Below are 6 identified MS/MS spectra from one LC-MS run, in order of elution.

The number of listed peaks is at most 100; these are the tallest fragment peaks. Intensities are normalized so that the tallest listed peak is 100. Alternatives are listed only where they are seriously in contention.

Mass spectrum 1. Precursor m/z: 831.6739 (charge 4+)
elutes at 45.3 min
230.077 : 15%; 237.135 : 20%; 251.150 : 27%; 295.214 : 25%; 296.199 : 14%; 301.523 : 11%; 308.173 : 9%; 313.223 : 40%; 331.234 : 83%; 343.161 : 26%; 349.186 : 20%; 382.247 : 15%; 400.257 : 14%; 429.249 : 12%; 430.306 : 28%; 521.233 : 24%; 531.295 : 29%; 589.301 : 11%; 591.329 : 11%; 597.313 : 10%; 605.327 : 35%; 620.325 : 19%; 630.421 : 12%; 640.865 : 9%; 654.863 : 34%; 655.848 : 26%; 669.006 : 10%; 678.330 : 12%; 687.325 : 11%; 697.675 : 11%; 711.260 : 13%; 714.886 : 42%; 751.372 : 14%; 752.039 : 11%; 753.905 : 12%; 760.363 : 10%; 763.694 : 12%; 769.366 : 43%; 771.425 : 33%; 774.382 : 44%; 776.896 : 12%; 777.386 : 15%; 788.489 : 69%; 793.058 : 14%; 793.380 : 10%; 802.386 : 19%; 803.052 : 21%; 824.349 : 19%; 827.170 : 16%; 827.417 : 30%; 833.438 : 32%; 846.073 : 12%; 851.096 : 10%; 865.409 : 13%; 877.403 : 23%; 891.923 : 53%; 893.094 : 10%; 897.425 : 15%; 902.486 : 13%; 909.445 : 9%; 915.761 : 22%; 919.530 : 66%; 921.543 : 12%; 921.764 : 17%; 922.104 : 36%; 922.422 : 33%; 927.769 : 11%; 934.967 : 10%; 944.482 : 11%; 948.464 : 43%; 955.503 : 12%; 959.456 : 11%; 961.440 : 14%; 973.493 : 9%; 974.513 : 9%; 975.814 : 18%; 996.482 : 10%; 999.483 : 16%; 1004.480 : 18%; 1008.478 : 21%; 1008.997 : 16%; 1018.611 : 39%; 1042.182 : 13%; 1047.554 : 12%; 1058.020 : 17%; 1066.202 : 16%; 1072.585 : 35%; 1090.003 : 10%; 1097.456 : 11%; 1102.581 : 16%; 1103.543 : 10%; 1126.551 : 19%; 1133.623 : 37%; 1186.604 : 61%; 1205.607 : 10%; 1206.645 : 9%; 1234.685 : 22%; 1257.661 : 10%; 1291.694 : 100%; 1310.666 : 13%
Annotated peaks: 1291.694 is y13, 331.234 is y3, 788.489 is y8, 919.530 is y9, 891.923 is b17++, 774.382 is b8, 948.464 is b18++, 769.366 is b22+++, 714.886 is y14++, 313.223 is b3, 1018.611 is y10, 1133.623 is y11, 1072.585 is b11, 605.327 is b12++, 654.863 is b13++, 771.425 is y15++, 827.417 is parent-NH3++++, 531.295 is b5, 430.306 is y4, 251.150 is int. LH, 295.214 is b3-H2O, 1234.685 is y12, 1008.478 is y19++, 237.135 is int. VH, 802.386 is b23+++, 1126.551 is y21++, 1004.480 is y29+++, 1058.020 is y20++, 827.170 is parent-H2O++++, 999.483 is y19-H2O++, 382.247 is b4-H2O, 296.199 is b3-NH3, 400.257 is b4, 751.372 is y21+++, 1042.182 is y30+++, 902.486 is b9, 955.503 is b10-H2O, 846.073 is b24+++, 678.330 is b19+++, 630.421 is y6, 776.896 is b15++, 927.769 is b27+++, 934.967 is y18-H2O++, 308.173 is int. AVH
Best hit: KALSMGADKAVHVEDDDLHGTDVMGTSLVLAK
Assignment confidence: 99%
Elemental formula: C141H235N39O49S2; Monoisotopic mass: 3322.6537 Da; Precursor error: +3.8 ppm; Explained intensity: 59%; Cleavages seen: 22 of 31; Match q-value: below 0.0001; Stretches of unproven order: K1-A2, G6-D8, A10-V11, E14-D15, G25-T26, L30-K32

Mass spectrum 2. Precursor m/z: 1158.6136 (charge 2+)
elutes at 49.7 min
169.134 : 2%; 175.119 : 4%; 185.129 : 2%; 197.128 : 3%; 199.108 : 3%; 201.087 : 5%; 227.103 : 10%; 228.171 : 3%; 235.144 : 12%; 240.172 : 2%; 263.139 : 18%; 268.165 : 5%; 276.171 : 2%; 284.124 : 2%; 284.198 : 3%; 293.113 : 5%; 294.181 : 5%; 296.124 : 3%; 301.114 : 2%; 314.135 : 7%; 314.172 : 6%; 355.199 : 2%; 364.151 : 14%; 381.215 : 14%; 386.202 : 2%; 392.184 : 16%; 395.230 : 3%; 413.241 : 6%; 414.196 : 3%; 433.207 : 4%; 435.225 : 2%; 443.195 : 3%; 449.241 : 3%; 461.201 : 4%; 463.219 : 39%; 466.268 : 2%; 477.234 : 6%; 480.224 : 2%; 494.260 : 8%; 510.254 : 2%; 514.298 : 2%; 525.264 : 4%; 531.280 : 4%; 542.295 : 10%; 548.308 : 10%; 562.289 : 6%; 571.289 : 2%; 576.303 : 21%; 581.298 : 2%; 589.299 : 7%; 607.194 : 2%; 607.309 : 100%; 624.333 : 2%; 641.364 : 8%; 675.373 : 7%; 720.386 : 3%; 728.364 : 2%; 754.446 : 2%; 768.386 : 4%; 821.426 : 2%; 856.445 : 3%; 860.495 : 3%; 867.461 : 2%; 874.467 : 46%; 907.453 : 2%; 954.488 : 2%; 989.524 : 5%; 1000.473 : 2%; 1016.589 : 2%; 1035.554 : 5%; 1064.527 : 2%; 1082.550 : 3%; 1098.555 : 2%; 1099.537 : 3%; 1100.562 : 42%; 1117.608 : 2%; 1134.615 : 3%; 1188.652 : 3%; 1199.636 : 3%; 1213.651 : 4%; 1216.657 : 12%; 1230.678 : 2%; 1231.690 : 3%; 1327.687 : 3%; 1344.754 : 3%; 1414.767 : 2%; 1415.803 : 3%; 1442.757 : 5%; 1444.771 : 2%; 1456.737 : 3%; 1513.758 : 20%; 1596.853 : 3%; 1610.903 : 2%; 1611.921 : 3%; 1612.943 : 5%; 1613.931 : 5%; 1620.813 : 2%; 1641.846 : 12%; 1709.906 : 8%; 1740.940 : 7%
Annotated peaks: 607.309 is y5, 874.467 is y8, 1100.562 is y10, 463.219 is b4, 576.303 is b5, 1513.758 is y14, 263.139 is b2, 392.184 is b3, 381.215 is y3, 364.151 is int. YEA, 235.144 is a2, 1216.657 is b11, 1641.846 is y15, 227.103 is int. PE, 548.308 is a5, 1709.906 is b16, 494.260 is int. PEPGI, 675.373 is b6, 314.135 is int. PES, 589.299 is y5-H2O, 1740.940 is y16, 477.234 is int. YEAI, 314.172 is int. EAI, 413.241 is int. EAIV, 294.181 is y2, 1442.757 is b13, 201.087 is int. EA, 268.165 is int. PGI, 293.113 is int. YE, 989.524 is b9, 461.201 is int. PESF, 1213.651 is y11, 860.495 is b8, 1327.687 is y12, 199.108 is int. PE-CO, 1456.737 is y13, 296.124 is int. PES-H2O, 414.196 is int. GENI, 720.386 is y6, 284.198 is int. AIV, 1199.636 is b11-NH3, 228.171 is int. VK, 1082.550 is y10-H2O, 856.445 is y8-H2O, 435.225 is a4, 1414.767 is a13, 510.254 is y4, 284.124 is int. EPG, 821.426 is y15++, 301.114 is int. GEN, 276.171 is y2-H2O, 581.298 is int. PGIPES, 185.129 is int. AI
Best hit: VYEAIVKGENIPEPGIPESFK
Assignment confidence: 99%
Elemental formula: C107H166N24O33; Monoisotopic mass: 2315.2049 Da; Precursor error: +3.3 ppm; Explained intensity: 79%; Cleavages seen: 16 of 20; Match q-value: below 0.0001; Stretches of unproven order: V1-Y2, P12-E13, P14-G15, F20-K21

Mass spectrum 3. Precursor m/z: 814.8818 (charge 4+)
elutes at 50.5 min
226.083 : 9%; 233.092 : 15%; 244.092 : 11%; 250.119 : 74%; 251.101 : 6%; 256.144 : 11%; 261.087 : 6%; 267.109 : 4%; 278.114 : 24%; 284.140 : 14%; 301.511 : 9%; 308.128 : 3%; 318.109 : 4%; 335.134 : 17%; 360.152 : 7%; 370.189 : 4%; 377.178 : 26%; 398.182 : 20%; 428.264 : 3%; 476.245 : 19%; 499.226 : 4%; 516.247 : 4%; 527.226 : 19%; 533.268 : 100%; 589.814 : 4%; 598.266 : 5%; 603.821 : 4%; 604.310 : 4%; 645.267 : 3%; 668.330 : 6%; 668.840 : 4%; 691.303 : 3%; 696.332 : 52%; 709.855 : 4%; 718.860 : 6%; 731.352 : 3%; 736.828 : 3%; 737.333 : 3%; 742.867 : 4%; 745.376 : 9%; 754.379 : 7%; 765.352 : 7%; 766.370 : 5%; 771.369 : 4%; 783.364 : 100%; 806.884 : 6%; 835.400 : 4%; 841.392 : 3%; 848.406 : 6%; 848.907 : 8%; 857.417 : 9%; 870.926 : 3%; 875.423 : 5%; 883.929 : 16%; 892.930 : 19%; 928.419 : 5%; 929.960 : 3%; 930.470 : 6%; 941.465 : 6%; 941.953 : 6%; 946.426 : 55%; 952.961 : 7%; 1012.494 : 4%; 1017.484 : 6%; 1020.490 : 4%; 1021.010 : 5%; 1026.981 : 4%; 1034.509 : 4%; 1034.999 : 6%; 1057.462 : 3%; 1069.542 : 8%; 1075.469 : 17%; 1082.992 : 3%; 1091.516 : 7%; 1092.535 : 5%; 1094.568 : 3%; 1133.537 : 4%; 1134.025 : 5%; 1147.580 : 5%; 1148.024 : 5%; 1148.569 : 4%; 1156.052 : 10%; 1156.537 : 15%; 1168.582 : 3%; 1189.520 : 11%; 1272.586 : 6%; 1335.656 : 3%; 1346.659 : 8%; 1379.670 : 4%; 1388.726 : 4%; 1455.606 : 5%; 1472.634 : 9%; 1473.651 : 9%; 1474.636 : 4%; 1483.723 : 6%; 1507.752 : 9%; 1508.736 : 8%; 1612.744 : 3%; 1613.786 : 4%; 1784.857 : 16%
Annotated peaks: 533.268 is y5, 783.364 is y7, 250.119 is a2, 946.426 is y8, 696.332 is y6, 377.178 is y3, 278.114 is b2, 398.182 is int. PWN, 527.226 is int. PWNE, 476.245 is y4, 892.930 is b17++, 1075.469 is y9, 335.134 is b3, 1784.857 is b17, 883.929 is b17-H2O++, 233.092 is int. YS-H2O, 284.140 is int. PW, 244.092 is int. NE, 256.144 is int. PW-CO, 1189.520 is y10, 1156.052 is b21++, 226.083 is int. NE-H2O, 857.417 is b16++, 1472.634 is y12, 1346.659 is b13, 848.907 is b16-NH3++, 360.152 is y3-NH3, 1091.516 is b20++, 765.352 is y7-H2O, 251.101 is int. YS, 941.465 is b18++, 848.406 is b16-H2O++, 806.884 is b15++, 261.087 is b2-NH3, 1483.723 is b14, 1272.586 is b23-NH3++, 1148.024 is y20++, 1455.606 is y12-NH3, 928.419 is y8-H2O, 516.247 is y5-NH3, 318.109 is b3-NH3, 1034.509 is b19++, 267.109 is int. HE, 428.264 is int. RLTG, 1057.462 is y9-H2O, 691.303 is b7, 1082.992 is b20-NH3++, 737.333 is y12++ isotope, 736.828 is y12++
Best hit: NYGAGIDDRLTGLHETAPWNEYSYGVSDR
Assignment confidence: 99%
Elemental formula: C142H206N40O49; Monoisotopic mass: 3255.4857 Da; Precursor error: +3.8 ppm; Explained intensity: 76%; Cleavages seen: 18 of 28; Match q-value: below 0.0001; Stretches of unproven order: N1-Y2, A4-D7, D8-R9, L10-L13, S27-R29

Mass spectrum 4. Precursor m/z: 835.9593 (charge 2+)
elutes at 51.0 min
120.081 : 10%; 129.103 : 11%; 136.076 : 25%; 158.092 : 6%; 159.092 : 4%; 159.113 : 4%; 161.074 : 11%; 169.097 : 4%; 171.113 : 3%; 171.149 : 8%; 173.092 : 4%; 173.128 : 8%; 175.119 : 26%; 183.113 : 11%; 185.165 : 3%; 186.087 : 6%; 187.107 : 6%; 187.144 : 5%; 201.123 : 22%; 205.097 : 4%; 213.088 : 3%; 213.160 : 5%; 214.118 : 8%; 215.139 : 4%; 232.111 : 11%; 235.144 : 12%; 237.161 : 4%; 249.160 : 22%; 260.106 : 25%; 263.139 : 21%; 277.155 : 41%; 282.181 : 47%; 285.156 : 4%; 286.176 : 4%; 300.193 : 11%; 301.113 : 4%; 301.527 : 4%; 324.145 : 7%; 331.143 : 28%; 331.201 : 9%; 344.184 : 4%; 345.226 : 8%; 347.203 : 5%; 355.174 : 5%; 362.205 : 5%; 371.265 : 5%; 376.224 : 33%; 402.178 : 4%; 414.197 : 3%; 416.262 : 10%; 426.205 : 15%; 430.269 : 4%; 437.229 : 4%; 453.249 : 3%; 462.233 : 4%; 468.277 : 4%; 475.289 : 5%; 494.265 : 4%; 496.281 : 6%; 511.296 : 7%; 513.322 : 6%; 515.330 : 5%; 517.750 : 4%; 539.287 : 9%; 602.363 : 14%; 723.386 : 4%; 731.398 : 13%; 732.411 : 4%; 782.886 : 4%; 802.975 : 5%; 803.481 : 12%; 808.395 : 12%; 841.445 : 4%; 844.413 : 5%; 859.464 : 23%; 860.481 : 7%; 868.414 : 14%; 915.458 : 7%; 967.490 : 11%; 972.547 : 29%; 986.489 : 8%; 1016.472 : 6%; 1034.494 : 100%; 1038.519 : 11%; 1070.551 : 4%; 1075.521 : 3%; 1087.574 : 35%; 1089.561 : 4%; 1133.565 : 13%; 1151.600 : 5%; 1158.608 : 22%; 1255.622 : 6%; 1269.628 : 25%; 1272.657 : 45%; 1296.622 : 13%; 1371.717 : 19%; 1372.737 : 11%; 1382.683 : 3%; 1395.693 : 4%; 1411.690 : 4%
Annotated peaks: 282.181 is b3-H2O, 1272.657 is y12, 1087.574 is y10, 972.547 is y9, 175.119 is y1, 859.464 is y8, 1158.608 is y11, 201.123 is b2, 1371.717 is y13, 602.363 is y6, 731.398 is y7, 300.193 is b3, 183.113 is b2-H2O, 416.262 is y4, 345.226 is y3, 173.128 is a2, 496.281 is b5-NH3, 158.092 is y1-NH3, 1255.622 is y12-NH3, 515.330 is y5, 301.113 is int. NAD, 286.176 is int. SVV, 1070.551 is y10-NH3, 841.445 is y8-H2O, 285.156 is int. VNA, 414.197 is int. NADL
Best hit: ISVVNADLQESVAGLR
Assignment confidence: 99%
Elemental formula: C71H123N21O25; Monoisotopic mass: 1669.8999 Da; Precursor error: +2.5 ppm; Explained intensity: 34%; Cleavages seen: 13 of 15; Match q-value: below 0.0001; Stretches of unproven order: I1-S2, G14-L15
Apparently also in the isolation window: YLVYVPEGSMTGISR/2 at m/z 836.43, with 277.155 is b2, 376.224 is b3, 539.287 is b4, 808.395 is y8, 1034.494 is y10, 1133.565 is y11, 1296.622 is y12, 1395.693 is y13

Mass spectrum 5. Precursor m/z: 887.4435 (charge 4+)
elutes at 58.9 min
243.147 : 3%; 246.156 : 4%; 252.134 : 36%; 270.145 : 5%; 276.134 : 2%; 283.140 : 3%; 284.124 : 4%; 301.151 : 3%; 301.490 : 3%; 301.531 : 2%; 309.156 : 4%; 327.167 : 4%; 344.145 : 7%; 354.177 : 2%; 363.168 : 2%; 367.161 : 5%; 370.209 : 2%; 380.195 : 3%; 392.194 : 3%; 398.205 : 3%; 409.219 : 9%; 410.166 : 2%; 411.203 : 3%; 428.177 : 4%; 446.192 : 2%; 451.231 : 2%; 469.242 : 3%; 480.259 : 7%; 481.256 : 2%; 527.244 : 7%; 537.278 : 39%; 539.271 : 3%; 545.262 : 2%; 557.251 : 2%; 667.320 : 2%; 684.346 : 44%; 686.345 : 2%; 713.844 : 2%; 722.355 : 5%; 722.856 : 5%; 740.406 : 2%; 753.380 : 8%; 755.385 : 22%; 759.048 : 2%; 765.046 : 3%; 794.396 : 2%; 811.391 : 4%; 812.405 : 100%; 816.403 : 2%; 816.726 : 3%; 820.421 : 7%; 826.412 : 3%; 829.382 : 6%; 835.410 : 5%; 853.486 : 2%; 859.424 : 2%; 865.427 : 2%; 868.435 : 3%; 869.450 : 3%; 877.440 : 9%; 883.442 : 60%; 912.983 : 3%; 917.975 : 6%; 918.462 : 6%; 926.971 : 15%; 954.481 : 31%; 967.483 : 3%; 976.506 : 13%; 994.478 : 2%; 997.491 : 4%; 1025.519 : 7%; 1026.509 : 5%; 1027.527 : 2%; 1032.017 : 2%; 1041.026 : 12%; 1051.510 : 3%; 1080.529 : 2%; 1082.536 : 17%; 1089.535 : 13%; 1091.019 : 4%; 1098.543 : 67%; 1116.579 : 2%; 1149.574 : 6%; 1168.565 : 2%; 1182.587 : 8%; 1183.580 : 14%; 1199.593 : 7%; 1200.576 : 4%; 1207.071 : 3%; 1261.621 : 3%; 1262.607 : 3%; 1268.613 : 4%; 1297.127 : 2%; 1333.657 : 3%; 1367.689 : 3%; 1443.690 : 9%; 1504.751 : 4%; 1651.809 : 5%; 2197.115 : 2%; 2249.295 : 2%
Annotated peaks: 812.405 is y8, 1098.543 is b20++, 883.442 is y9, 684.346 is y6, 537.278 is y5, 252.134 is int. PAT-H2O, 954.481 is y10, 755.385 is y7, 1082.536 is y12, 926.971 is b17++, 1183.580 is y13, 976.506 is b18++, 1089.535 is b20-H2O++, 1041.026 is b19++, 877.440 is b16++, 1443.690 is b12, 409.219 is y3, 1182.587 is b22++, 1025.519 is y11, 1199.593 is b10, 527.244 is b5-H2O, 344.145 is int. VED, 820.421 is b14++, 480.259 is y4, 917.975 is b17-H2O++, 918.462 is b17-NH3++, 829.382 is b7, 270.145 is int. PAT, 722.856 is b12++ isotope, 722.355 is b12++, 246.156 is y2, 428.177 is b4-H2O, 327.167 is int. PATG, 284.124 is int. DPA, 1333.657 is y15-H2O, 392.194 is y3-NH3, 398.205 is int. PATGA, 469.242 is int. PATGAA, 301.151 is int. ATGA, 765.046 is b21+++, 868.435 is b16-H2O++, 1261.621 is b24++, 1032.017 is b19-H2O++, 1297.127 is b25++, 363.168 is int. GAYA, 667.320 is y6-NH3, 545.262 is b5, 446.192 is b4, 713.844 is b12-NH3++, 276.134 is int. GAF
Best hit: ESQTVFHVRDPFPVGGVVEDPATGAAAGAFGAYAR
Assignment confidence: 99%
Elemental formula: C159H236N44O49; Monoisotopic mass: 3545.7328 Da; Precursor error: +3.4 ppm; Explained intensity: 81%; Cleavages seen: 24 of 34; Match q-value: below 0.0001; Stretches of unproven order: E1-T4, F6-H7, V8-D10, P11-F12, P13-V14, A34-R35

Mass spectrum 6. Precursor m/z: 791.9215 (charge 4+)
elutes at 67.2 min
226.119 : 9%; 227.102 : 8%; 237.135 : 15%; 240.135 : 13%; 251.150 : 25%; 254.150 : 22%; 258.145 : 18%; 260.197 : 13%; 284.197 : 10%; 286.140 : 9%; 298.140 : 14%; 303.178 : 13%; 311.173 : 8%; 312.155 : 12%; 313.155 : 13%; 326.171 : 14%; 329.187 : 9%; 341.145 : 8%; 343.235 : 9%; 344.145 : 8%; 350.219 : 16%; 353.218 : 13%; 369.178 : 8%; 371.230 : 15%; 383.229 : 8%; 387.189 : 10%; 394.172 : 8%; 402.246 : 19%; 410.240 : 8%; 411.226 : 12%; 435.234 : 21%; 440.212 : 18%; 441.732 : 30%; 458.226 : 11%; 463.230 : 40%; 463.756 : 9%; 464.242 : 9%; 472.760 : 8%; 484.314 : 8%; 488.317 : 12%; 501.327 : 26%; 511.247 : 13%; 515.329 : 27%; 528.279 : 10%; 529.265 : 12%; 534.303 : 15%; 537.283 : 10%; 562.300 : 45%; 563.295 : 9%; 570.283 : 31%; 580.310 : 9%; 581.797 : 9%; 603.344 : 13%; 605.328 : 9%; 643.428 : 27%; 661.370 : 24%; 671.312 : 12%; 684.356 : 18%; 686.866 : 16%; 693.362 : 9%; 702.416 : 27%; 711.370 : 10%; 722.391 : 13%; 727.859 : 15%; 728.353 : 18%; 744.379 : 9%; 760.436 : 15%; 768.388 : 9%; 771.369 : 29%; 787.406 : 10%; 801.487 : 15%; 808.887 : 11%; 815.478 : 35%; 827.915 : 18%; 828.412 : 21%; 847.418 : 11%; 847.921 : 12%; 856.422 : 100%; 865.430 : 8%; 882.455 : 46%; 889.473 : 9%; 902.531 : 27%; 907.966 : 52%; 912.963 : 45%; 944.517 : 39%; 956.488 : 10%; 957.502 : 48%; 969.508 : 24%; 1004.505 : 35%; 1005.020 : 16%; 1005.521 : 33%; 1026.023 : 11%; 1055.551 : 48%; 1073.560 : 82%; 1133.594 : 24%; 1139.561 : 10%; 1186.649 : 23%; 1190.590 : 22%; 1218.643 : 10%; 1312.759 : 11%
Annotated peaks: 856.422 is y16++, 1055.551 is y20++, 882.455 is y7, 912.963 is y17++, 1005.521 is y19++ isotope, 570.283 is y10++, 441.732 is y7++, 771.369 is y14++, 501.327 is y4, 969.508 is y18++, 1133.594 is y22++, 254.150 is b3-H2O, 828.412 is y15++ isotope, 827.915 is y15++, 258.145 is int. SLG, 440.212 is b5-H2O, 1005.020 is y19++, 371.230 is int. SLGL, 727.859 is y13++, 511.247 is b6-H2O, 240.135 is int. SLG-H2O, 847.921 is y16-NH3++, 529.265 is b6, 671.312 is y12++, 847.418 is y16-H2O++, 458.226 is b5, 1218.643 is y24++, 1139.561 is y10, 387.189 is b4, 711.370 is b8-H2O, 284.197 is int. LGL, 286.140 is int. VDA, 768.388 is b9-H2O, 369.178 is b4-H2O, 865.430 is y7-NH3, 344.145 is int. EDV
Best hit: ATVDAASLGLGVTALIGISLSDAADHEDVARR
Assignment confidence: 99%
Elemental formula: C134H226N40O48; Monoisotopic mass: 3163.6473 Da; Precursor error: +3.0 ppm; Explained intensity: 40%; Cleavages seen: 17 of 31; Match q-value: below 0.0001; Stretches of unproven order: A1-D4, S7-L8, G9-L10, G11-V12, S21-D22, A23-D25, H26-D28, V29-R32

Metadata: The biological source of the sample is Streptomyces peucetius subsp. caesius. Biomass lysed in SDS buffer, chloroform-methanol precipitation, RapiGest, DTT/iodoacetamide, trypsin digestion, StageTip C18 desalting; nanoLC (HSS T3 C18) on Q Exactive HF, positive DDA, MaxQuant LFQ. The proteins underwent trypsin digestion. Instrument and fragmentation method: Q Exactive HF, HCD.